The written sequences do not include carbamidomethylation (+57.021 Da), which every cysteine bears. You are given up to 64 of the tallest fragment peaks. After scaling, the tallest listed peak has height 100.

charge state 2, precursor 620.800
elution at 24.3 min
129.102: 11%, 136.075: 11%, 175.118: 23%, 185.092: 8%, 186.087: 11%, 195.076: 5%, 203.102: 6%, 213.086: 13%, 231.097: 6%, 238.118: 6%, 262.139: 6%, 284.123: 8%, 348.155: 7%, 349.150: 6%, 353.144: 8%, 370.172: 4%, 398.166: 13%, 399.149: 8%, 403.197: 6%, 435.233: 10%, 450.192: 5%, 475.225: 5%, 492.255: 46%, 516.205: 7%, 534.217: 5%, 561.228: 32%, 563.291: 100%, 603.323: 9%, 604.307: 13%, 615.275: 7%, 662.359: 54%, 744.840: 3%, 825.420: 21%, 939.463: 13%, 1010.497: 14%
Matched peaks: [(563.291, "y5"), (662.359, "y6"), (492.255, "y4"), (561.228, "b5-H2O"), (175.118, "y1"), (825.420, "y7"), (1010.497, "y9"), (398.166, "b4-H2O"), (939.463, "y8"), (213.086, "b2-H2O"), (136.075, "Imm-Y"), (186.087, "AN internal"), (435.233, "y3"), (284.123, "b3-H2O"), (399.149, "b4-NH3"), (231.097, "b2"), (203.102, "a2"), (349.150, "ANY internal"), (475.225, "y4-NH3")]
Best candidate: ETANYVAGPYR - 99%
Modified residues: none
Calculated monoisotopic mass: 1239.5884 Da
Intensity explained: 79%
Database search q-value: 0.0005
Protein match: Hydrolase, alpha/beta fold family protein (MSMEG_3287, A0QXG0)
Position in protein: 245-255

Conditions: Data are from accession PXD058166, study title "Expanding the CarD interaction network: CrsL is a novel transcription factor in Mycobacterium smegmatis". This sample is of Mycolicibacterium smegmatis origin. Conditions of this sample: material: cells; genotype: CarD-FLAG; treatment: anhydrotetracycline induction; dose: 1 ng/mL anhydrotetracycline; time: stationary phase (24 h); medium: Middlebrook 7H9 with 0.2% glycerol and 0.05% Tween 80; extract: anti-FLAG immunoprecipitation eluate. Protease used: trypsin. Setup: Orbitrap Fusion Lumos, HCD.